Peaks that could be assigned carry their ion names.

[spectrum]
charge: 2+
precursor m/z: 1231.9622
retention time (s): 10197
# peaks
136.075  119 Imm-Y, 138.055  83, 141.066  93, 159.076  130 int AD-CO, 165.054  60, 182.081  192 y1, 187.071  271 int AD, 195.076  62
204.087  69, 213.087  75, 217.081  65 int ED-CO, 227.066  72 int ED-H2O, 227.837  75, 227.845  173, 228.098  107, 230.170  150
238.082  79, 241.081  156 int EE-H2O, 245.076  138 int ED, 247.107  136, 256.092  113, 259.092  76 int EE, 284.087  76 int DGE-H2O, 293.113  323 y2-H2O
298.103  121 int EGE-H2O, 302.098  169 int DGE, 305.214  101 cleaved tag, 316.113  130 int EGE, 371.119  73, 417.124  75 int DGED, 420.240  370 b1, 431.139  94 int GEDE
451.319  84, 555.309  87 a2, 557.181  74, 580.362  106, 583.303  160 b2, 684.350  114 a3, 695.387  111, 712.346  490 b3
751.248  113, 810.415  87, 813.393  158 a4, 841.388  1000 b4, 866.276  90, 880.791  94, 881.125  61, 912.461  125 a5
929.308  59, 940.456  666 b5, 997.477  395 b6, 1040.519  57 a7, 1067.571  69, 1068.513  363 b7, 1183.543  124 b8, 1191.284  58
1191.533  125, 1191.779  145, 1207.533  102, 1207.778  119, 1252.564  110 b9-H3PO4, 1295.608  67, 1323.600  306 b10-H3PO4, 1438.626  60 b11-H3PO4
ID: (tmtpro)-DYEEVGADS(ph)ADGEDEGEEY - 99%
Modifications: a TMTpro tag on the N-terminus and phosphorylation on S9
Error: -1.3 ppm
Bonds covered: 9 of 18
Source protein: Tubulin alpha-1C chain (TUBA1C, Q9BQE3)
Protein positions: 431-449
Taxon: Homo sapiens
Precursor neutral mass: 2461.910 Da

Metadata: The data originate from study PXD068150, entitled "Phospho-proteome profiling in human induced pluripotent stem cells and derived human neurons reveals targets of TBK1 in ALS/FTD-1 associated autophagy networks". The origin of the sample is Homo sapiens. Recorded for this sample: method: TMTpro 18-plex, Orbitrap HCD MS2. The sample was digested using trypsin. Fragmented by HCD.